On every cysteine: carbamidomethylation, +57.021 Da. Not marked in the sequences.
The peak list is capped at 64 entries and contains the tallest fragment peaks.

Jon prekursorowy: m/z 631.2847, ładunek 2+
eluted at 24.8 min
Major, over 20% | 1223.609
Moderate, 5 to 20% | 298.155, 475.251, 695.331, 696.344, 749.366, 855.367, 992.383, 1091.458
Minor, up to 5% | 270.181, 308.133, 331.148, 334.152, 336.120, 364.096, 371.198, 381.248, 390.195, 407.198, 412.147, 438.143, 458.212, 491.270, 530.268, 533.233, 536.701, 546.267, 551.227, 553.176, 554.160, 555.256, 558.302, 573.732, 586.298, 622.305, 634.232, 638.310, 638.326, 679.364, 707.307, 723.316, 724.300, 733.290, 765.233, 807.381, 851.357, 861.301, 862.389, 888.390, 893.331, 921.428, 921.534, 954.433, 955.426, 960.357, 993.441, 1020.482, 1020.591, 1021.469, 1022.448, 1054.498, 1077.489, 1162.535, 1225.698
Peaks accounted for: no assignments
Proposed peptide: unknown

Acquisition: Taxon: Caulobacter vibrioides NA1000. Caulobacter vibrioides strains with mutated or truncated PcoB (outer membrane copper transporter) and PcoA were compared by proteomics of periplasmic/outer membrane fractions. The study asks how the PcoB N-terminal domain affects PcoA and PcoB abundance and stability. Conditions of this sample: strain: NA1000; medium: PYE. Proteolysis: trypsin. Note that the instrument was timsTOF Pro.